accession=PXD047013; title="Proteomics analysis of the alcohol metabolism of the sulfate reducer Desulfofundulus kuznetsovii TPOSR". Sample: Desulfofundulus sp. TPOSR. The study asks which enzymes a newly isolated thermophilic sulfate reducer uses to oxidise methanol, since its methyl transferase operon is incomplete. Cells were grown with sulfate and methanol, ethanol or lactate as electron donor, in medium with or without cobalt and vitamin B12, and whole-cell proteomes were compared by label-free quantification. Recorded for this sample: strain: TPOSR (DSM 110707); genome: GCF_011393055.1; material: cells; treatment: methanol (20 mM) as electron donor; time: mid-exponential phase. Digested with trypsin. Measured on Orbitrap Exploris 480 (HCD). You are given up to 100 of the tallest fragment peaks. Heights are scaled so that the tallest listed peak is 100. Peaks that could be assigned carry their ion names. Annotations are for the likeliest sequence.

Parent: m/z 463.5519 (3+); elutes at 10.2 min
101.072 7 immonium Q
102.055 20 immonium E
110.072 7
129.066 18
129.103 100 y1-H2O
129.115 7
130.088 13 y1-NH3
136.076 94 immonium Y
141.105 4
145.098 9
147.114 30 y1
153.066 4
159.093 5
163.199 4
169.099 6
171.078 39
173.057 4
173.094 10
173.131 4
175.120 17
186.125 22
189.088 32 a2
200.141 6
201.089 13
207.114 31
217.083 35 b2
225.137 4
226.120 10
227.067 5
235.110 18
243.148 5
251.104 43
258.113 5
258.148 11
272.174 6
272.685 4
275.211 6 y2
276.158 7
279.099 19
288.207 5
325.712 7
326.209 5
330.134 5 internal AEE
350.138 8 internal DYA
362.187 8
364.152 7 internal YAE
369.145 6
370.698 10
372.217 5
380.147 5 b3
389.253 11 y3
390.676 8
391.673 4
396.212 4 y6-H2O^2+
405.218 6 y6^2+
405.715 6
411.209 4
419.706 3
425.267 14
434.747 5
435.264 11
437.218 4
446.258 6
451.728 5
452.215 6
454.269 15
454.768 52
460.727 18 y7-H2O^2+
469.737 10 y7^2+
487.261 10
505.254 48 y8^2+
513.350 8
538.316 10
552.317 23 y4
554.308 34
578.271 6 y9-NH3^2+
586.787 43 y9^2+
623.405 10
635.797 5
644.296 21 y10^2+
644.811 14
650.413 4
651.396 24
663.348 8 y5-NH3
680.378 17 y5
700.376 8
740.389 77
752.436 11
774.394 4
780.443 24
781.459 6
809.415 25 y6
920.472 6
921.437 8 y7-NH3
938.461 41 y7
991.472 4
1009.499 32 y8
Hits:
1. TDYAEEQYNKK	99%
Modified residues: none
Precursor error: +6.0 ppm
Matched intensity: 46%
Backbone bonds with an ion: 10 of 10
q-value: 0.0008
Protein match: Uncharacterized protein (SAMN02745219_03042, A0A1M6L3V4)
Measured neutral mass: 1387.634 Da
Termini: one end was not made by the enzyme